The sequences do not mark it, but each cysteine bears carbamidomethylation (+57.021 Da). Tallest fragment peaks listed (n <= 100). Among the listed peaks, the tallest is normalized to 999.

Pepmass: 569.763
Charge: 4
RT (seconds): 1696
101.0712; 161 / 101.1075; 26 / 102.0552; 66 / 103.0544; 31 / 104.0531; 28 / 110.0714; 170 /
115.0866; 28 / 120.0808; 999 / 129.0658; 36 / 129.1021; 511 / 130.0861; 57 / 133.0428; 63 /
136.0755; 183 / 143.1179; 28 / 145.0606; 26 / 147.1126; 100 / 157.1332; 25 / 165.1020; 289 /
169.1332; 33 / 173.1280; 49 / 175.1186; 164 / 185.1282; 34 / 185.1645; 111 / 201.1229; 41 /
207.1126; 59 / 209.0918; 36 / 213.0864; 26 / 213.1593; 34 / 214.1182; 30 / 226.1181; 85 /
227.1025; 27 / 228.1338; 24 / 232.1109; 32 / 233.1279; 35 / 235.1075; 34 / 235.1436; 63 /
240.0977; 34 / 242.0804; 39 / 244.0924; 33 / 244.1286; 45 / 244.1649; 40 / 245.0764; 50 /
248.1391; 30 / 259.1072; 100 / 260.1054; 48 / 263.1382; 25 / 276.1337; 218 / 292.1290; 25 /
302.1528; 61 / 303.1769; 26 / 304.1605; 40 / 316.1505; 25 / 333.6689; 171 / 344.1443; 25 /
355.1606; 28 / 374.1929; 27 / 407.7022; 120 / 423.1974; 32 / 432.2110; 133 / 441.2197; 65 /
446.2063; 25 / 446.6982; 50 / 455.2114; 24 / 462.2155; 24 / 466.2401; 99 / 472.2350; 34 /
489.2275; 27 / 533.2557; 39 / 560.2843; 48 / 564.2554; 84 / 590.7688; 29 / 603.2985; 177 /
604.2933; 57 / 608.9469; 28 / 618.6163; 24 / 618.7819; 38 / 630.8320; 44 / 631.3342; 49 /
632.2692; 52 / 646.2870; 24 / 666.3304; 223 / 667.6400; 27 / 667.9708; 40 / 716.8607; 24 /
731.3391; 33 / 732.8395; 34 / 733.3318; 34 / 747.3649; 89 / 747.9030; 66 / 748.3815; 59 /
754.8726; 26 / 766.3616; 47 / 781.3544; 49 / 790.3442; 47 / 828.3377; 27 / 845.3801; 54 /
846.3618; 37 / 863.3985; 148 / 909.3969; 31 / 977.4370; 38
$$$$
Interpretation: FQFSSNKEQN[+0.9840]GVQDPQHER, probability 95%
Modifications: deamidation on N10; Chemical formula: C96H142N30O35; Calculated mass: 2275.0254 Da; Explained intensity: 39%; Backbone bonds with an ion: 10 of 18; Taxon: Homo sapiens; Precursor neutral mass: 2275.023 Da
Peak labels:
m/z 101.0712: imm(Q)
m/z 101.1075: imm(K)
m/z 102.0552: imm(E)
m/z 110.0714: imm(H)
m/z 120.0808: imm(F)
m/z 175.1186: y1
m/z 248.1391: a2
m/z 259.1072: b2-NH3
m/z 276.1337: b2
m/z 304.1605: y2
m/z 333.6689: y5++
m/z 423.1974: b3
m/z 441.2197: y3
m/z 446.2063: y7-H2O++
m/z 446.6982: y7-NH3++
m/z 455.2114: y7++
m/z 533.2557: y9++
m/z 590.7688: y10++
m/z 618.6163: y16+++
m/z 646.2870: y11-NH3++
m/z 666.3304: y5
m/z 667.6400: y17+++
m/z 667.9708: y17+++ isotope
m/z 781.3544: y6
m/z 845.3801: b15-H2O++

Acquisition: Species sampled: Homo sapiens. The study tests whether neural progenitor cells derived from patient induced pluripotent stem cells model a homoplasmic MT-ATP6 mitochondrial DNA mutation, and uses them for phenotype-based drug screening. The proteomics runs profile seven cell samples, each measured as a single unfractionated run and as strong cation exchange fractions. Experimental condition: method: strong cation exchange fractionation; extract: strong cation exchange peptide fraction; fraction: SCX fraction 5. The proteins were cleaved with trypsin. Precursors were fragmented using HCD.